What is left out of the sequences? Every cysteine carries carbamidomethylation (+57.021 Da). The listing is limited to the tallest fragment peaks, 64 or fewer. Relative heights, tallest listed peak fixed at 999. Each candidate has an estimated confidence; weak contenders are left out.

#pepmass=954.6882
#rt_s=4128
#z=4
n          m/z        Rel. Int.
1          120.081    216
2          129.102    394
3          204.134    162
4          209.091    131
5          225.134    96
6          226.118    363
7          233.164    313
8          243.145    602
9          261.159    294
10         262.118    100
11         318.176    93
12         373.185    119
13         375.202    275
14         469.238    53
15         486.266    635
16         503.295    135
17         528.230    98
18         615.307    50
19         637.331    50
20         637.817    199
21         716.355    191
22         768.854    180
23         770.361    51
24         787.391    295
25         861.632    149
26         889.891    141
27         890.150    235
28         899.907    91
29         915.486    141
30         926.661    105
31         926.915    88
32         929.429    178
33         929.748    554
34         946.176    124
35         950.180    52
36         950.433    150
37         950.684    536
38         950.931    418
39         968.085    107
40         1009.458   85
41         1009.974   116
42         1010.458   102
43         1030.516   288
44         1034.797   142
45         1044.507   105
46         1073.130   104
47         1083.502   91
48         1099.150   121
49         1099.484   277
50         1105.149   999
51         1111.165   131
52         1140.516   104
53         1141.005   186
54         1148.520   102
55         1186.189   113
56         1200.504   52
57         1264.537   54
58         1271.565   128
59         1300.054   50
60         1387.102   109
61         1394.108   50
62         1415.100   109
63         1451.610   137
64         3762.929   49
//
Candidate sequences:
- LFNKPSIDDSRPMSANEDFDFDTEEKATEPANGK | 90%
Modifications: none; Elemental formula: C163H247N43O61S; Theoretical neutral mass: 3814.7268 Da; Explained intensity: 63%; Cleavages seen: 15 of 33; Protein's organism: Homo sapiens; Precursor neutral mass: 3814.724 Da; Order taken from the database: L1-F2, P5-D8, S10-R11, P12-D18, F19-D20, F21-D22, T23-K26, P30-A31, G33-K34
Fragment matches: 1105.149 y30+++; 486.266 y5; 243.145 b2-H2O; 950.684 precursor-NH3++++ isotope; 950.931 precursor-NH3++++ 2nd isotope; 129.102 y1-H2O; 233.164 a2; 787.391 y8; 261.159 b2; 1030.516 b9; 375.202 b3; 120.081 imm. F; 637.817 y12++; 716.355 y7; 768.854 y14++; 204.134 y2; 950.433 precursor-NH3++++; 915.486 b8; 503.295 b4; 1271.565 b22++; 1140.516 b20++; 1010.458 b26+++; 262.118 internal-FN; 528.230 internal-PSIDD; 318.176 y3; 899.907 y16++; 1009.458 b18++; 469.238 y5-NH3; 950.180 precursor-H2O++++; 770.361 y8-NH3; 637.331 b11++; 615.307 y6

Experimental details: The sample analysed here came from Homo sapiens. Digestion of the proteins employed trypsin. Acquired with HCD fragmentation.